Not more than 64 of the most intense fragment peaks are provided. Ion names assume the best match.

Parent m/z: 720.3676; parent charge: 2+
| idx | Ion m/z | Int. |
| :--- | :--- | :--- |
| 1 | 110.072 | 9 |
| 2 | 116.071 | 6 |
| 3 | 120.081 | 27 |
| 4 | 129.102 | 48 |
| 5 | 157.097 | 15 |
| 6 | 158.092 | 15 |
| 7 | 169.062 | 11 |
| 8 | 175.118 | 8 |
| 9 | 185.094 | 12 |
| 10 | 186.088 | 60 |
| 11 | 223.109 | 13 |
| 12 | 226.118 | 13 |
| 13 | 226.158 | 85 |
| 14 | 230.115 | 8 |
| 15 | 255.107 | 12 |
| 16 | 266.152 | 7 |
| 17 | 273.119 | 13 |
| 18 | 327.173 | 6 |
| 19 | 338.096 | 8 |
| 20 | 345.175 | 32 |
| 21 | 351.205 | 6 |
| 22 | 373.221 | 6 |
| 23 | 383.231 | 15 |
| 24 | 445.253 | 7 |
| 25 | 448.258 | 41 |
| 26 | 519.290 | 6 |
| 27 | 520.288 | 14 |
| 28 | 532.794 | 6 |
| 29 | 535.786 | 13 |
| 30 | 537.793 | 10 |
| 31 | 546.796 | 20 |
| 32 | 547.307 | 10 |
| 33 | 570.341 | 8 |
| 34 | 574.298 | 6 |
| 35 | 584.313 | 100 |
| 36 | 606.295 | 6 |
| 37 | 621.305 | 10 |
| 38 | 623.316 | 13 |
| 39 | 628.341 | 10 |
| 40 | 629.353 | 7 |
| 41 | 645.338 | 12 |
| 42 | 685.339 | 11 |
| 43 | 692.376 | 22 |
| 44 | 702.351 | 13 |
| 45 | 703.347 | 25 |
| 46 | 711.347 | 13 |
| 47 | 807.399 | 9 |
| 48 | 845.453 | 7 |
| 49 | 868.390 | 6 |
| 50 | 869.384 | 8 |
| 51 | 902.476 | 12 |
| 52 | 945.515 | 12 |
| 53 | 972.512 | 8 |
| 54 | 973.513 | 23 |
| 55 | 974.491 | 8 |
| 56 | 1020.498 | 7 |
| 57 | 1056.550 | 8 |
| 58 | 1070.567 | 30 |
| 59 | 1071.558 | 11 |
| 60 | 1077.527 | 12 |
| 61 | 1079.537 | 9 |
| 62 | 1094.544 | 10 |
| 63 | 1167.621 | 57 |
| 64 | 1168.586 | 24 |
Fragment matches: 120.081 is F immonium, 157.097 is internal SP-CO, 158.092 is a2, 169.062 is b2-NH3, 185.094 is internal SP, 186.088 is b2, 223.109 is y2, 226.118 is internal PAG, 226.158 is internal PK, 255.107 is b3-H2O, 266.152 is internal PPA, 273.119 is b3, 351.205 is y3, 448.258 is y4, 535.786 is y11++, 584.313 is y12++, 845.453 is y8, 902.476 is y9, 973.513 is y10, 1070.567 is y11, 1167.621 is y12
Suggested sequence: NASPPAGPSNVPKFG
Probability: 0.99
Other candidates: none close
Chemical formula: C64H98N18O20
Calculated mass: 1438.7205 Da
Matched intensity: 53%
Protein match: FYN-binding protein 1 (FYB1, O15117)
Position in protein: 44-58
Measured neutral mass: 1438.721 Da
Order taken from the database: N1-A2, P8-V11, F14-G15

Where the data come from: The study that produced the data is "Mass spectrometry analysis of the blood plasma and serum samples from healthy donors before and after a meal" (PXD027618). The biological source of the sample is Homo sapiens. Sample details: material: blood serum; clinical group: healthy; extract: endogenous peptides (below 10 kDa ultrafiltrate, C18 desalted). Digestion: none; peptides measured without protease treatment. The peptides were measured on Q Exactive HF.